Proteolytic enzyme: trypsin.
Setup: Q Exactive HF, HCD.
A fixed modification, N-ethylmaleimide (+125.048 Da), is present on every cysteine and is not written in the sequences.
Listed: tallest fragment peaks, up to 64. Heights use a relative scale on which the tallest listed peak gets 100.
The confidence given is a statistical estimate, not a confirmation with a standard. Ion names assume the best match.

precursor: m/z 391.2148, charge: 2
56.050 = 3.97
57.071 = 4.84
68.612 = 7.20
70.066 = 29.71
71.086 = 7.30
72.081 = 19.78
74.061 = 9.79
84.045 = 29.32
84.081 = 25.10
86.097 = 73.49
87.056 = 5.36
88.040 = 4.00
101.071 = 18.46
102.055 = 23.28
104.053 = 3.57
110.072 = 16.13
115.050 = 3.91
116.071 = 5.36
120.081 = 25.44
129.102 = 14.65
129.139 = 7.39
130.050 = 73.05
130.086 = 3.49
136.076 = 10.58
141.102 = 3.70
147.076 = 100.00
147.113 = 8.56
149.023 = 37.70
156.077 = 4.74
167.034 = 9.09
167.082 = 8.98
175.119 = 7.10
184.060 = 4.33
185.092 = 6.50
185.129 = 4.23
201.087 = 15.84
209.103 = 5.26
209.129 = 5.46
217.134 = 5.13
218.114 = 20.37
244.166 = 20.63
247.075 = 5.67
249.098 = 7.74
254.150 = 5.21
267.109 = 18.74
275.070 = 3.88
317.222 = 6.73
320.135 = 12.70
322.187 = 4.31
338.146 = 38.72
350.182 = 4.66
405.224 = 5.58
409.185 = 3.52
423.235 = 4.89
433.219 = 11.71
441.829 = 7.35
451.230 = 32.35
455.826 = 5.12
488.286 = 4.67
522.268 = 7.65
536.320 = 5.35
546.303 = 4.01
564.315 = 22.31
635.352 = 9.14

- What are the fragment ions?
  Imm-E-H2O	84.045
Imm-L/I	86.097
Imm-Q	101.071
a1	102.055
Imm-H	110.072
y1-NH3	130.050
y1	147.076
internal AL	185.129
y2-NH3	201.087
internal HA	209.103
y2	218.114
b2-H2O	249.098
b2	267.109
b3-H2O	320.135
internal HAL	322.187
b3	338.146
a4	423.235
b4-H2O	433.219
b4	451.230
a5	536.320
b5-H2O	546.303
b5	564.315
b6	635.352

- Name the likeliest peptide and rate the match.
  EHALLAQ (good, 90%)

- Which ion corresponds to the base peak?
  m/z 147.076 = y1; the last residue (Q), charge 1+.

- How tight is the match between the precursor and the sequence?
  The calculated m/z comes out at 391.2138, for an error of +2.6 ppm.

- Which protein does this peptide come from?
  Elongation factor 1-alpha (eef-1A.1, P53013), residues 135 to 141.

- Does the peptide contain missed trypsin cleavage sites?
  None.